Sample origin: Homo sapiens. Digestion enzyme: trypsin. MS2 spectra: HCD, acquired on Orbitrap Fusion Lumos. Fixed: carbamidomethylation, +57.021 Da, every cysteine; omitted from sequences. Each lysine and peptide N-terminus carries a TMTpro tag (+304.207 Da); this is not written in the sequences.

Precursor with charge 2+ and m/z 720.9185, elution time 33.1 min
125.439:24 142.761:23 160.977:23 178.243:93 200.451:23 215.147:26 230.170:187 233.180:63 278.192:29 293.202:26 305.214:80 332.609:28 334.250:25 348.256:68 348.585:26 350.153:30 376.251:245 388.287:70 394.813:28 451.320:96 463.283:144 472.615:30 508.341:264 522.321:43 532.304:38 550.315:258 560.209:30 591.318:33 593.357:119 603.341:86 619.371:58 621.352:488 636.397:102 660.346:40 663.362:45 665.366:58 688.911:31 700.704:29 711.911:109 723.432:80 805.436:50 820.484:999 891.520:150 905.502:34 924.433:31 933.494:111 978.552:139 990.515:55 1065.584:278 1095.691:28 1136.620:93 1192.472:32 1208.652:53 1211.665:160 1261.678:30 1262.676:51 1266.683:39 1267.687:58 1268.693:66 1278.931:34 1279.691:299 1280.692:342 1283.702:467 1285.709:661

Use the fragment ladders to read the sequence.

The precursor sits at m/z 720.9185 with charge 2+, so the neutral mass is 1439.822 Da.

For the y series, read from the C-terminus and start from water plus a proton (19.018):
y1 451.320: +432.302 = K(+304.21)
y2 508.341: +57.021 = G
y3 636.397: +128.056 = Q
y4 723.432: +87.035 = S
y5 820.484: +97.052 = P
y6 891.520: +71.036 = A
y7 978.552: +87.032 = S
y8 1065.584: +87.032 = S
Delta (MH+ - last y): 375.25 = A with the terminal +304.21

From a start of one proton (1.007), the b ions read from the N-terminal end:
b1 376.251: +375.244 = A with the terminal +304.21
b2 463.283: +87.032 = S
b3 550.315: +87.032 = S
b4 621.352: +71.037 = A
b6 805.436: +184.084 = a gap that may be P + S (this step gives no order)
b7 933.494: +128.058 = Q
b8 990.515: +57.021 = G
Remaining mass between the last b ion and MH+ - H2O: 432.30 = K(+304.21)

The peptide matched here is ASSAPSQGK; its mass is calculated as 1439.823 Da.

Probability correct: 0.99
Ions assigned:
  820.484 y5
  621.352 b4
  1065.584 y8
  508.341 y2
  550.315 b3
  376.251 b1
  891.520 y6
  463.283 b2
  978.552 y7
  593.357 a4
  933.494 b7
  711.911 prec-H2O++
  636.397 y3
  451.320 y1
  603.341 b4-H2O
  305.214 tag ion
  723.432 y4
  348.256 a1
  619.371 y3-NH3
  990.515 b8
  805.436 b6
  522.321 a3
  532.304 b3-H2O
  905.502 a7